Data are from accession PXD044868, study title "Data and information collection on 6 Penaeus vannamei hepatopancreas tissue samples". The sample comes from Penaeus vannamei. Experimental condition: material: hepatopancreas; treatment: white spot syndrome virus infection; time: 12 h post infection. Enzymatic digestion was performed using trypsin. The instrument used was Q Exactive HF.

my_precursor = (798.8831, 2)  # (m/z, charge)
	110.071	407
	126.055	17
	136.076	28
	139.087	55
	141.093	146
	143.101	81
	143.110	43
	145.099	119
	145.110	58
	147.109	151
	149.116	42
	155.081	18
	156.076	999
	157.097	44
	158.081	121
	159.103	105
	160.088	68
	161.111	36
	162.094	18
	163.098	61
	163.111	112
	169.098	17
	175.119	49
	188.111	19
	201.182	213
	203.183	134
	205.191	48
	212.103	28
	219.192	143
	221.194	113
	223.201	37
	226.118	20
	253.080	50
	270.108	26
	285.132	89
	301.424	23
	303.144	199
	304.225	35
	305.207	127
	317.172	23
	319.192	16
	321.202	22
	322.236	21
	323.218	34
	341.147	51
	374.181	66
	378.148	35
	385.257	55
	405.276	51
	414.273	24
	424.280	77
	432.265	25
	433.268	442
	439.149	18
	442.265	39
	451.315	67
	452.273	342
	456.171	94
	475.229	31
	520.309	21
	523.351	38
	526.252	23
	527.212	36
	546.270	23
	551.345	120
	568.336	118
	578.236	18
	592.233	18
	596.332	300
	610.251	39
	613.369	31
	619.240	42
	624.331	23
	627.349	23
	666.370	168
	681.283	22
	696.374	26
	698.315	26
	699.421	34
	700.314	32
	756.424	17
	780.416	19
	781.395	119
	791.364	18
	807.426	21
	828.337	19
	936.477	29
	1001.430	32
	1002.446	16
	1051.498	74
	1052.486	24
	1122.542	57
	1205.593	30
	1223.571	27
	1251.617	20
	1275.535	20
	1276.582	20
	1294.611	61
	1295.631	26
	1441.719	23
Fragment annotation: {"156.076": "y1", "303.144": "y2", "374.181": "y3", "475.229": "y4", "546.270": "y5", "1001.430": "y9", "433.268": "b1", "596.332": "b2", "807.426": "b4", "936.477": "b5", "1051.498": "b6", "1122.542": "b7", "1223.571": "b8", "1294.611": "b9", "285.132": "y2-H2O", "405.276": "a1", "568.336": "a2", "212.103": "internal PN", "341.147": "internal PNE", "456.171": "internal PNED", "110.071": "immonium H", "136.076": "immonium Y"}
Sequence: (itraq8)-QYPNEDATAFH - 99%
Chemical formula: C64[13C]7H101N18[15N]O23; Error: -0.4 ppm; Bonds covered: 9 of 10; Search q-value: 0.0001; From protein: 116 kDa U5 small nuclear ribonucleoprotein component (C7M84_016050, A0A3R7LVZ6); Protein's organism: Penaeus vannamei; Residues whose order the peaks leave open: P3-N4